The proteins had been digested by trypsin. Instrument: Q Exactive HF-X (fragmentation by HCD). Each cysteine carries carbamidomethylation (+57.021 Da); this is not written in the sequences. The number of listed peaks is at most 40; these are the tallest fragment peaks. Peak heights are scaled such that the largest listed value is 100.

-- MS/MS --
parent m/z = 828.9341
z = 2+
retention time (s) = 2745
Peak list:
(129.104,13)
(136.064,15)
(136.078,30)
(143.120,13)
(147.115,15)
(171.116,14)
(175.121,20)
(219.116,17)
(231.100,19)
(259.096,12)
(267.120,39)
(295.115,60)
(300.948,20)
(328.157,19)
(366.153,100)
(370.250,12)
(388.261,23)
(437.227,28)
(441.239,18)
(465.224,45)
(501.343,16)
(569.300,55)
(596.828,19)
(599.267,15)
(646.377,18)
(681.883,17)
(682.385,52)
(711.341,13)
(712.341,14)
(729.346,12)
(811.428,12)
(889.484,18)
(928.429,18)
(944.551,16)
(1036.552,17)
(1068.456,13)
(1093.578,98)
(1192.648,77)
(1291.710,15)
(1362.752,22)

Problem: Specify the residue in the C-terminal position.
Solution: Arginine, symbol R.

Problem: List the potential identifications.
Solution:
1) YMAVVGFNEETIKR, secure, 99%

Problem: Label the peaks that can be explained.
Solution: 136.078 = imm(Y); 143.120 = internal-AV-CO; 171.116 = internal-AV; 175.121 = y1; 231.100 = internal-ET; 259.096 = internal-EE; 267.120 = a2; 295.115 = b2; 366.153 = b3; 437.227 = a4; 465.224 = b4; 596.828 = y10^2; 681.883 = y12^2; 889.484 = y7; 1036.552 = y8; 1093.578 = y9; 1192.648 = y10; 1291.710 = y11; 1362.752 = y12

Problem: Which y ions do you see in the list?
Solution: y1, y7, y8, y9, y10, y11 and y12.

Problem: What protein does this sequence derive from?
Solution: TatD family deoxyribonuclease (CNY62_06120, A0A1D2KFH0, Brochothrix thermosphacta), residues 32 to 45 (other genes whose proteins hold it: 1).

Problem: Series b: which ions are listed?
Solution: b2, b3 and b4.

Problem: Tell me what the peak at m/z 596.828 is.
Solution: m/z 596.828 is due to y10^2, that is, the last 10 residues (VGFNEETIKR), charge 2+.